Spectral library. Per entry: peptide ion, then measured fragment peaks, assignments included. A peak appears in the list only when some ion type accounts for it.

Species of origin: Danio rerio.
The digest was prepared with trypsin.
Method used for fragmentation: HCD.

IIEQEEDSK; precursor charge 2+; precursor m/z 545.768
129.1026 (129) y1-H2O
130.0866 (24) y1-NH3
147.1132 (67) y1
199.1811 (1000) a2
215.1396 (53) internal IE-CO
216.1349 (31) y2-H2O
227.1761 (230) b2
234.1455 (261) y2
240.0986 (130) internal EQ-H2O
241.0829 (43) internal EE-H2O
243.1347 (49) internal IE
245.0778 (20) internal ED
258.1091 (83) internal EQ
259.0925 (31) internal EE
349.1727 (139) y3
356.1100 (30) internal EED-H2O
356.2181 (26) b3
369.1411 (65) internal EQE-H2O
371.1941 (18) internal IEQ
374.1211 (28) internal EED
387.1509 (45) internal EQE
460.2048 (54) y4-H2O
478.2156 (135) y4
502.1773 (22) internal QEED
589.2518 (64) y5-H2O
607.2581 (192) y5
717.3073 (65) y6-H2O
718.2924 (113) y6-NH3
735.3170 (189) y6
846.3497 (293) y7-H2O
864.3604 (877) y7
977.4447 (294) y8
Estimated confidence: 99%

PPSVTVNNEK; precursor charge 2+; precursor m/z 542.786
129.1025 (334) y1-H2O
130.0865 (288) y1-NH3
147.1132 (413) y1
157.0975 (214) internal PS-CO
167.0819 (139) internal PS-H2O
167.1182 (115) a2
185.0925 (388) internal PS
195.1133 (153) b2
201.1236 (57) internal VT
229.0938 (47) internal NN
258.1454 (152) y2-H2O
266.1504 (187) internal PSV-H2O
276.1555 (104) y2
282.1455 (117) b3
284.1609 (91) internal PSV
353.2181 (84) a4
358.1372 (50) internal NNE
363.2039 (53) b4-H2O
373.1726 (65) y3-NH3
381.2144 (135) b4
385.2092 (103) internal PSVT
390.1991 (130) y3
429.2105 (47) internal TVNN
464.2521 (81) b5-H2O
482.2621 (193) b5
485.2537 (69) y9-H2O(2+)
485.7500 (91) y9-NH3(2+)
487.2144 (136) y4-NH3
494.2601 (861) y9(2+)
504.2422 (387) y4
533.7809 (85) precursor-H2O(2+)
534.2760 (93) precursor-NH3(2+)
553.3357 (62) a6
563.3227 (71) b6-H2O
581.3326 (135) b6
603.3112 (233) y5
687.3350 (73) y6-NH3
695.3767 (194) b7
704.3588 (717) y6
792.3890 (60) b8-NH3
803.4271 (481) y7
809.4177 (164) b8
872.4478 (91) y8-H2O
873.4363 (96) y8-NH3
890.4596 (1000) y8
938.4603 (105) b9
969.5002 (95) y9-H2O
970.4887 (150) y9-NH3
987.5126 (950) y9
Estimated confidence: 99%

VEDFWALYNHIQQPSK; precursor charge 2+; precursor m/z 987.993
159.0923 (329) W immonium
201.1240 (213) a2
229.1190 (347) b2
234.1455 (231) y2
245.0778 (83) internal ED
258.1247 (95) internal WA
313.1884 (86) y3-H2O
331.1985 (1000) y3
334.1562 (128) internal FW
344.1462 (842) b3
392.1458 (128) internal EDF
405.1930 (124) internal FWA
415.1739 (82) internal YNH
441.2464 (120) y4-H2O
442.2296 (209) y4-NH3
449.1827 (120) internal DFW
463.2199 (286) a4
491.2149 (194) b4
520.2211 (153) internal DFWA
528.2585 (106) internal LYNH
569.3069 (81) y5-H2O
570.2898 (121) y5-NH3
578.2255 (76) internal EDFW
587.3160 (240) y5
641.3411 (89) y11-NH3(2+)
677.2961 (126) b5
700.4009 (193) y6
742.8889 (82) y12(2+)
743.3907 (113) y12(2+) 13C
748.3305 (223) b6
837.4609 (219) y7
861.4153 (84) b7
951.5027 (361) y8
1097.5391 (91) y9-NH3
1114.5671 (489) y9
1227.6519 (377) y10
1275.5808 (85) b10
1276.5851 (110) b10 13C
1281.6646 (82) y11-NH3
1298.6891 (489) y11
1299.6917 (563) y11 13C
1388.6687 (86) b11
1389.6691 (96) b11 13C
1484.7694 (182) y12
1485.7719 (244) y12 13C
1516.7305 (103) b12
1517.7283 (148) b12 13C
1644.7885 (88) b13
Estimated confidence: 99%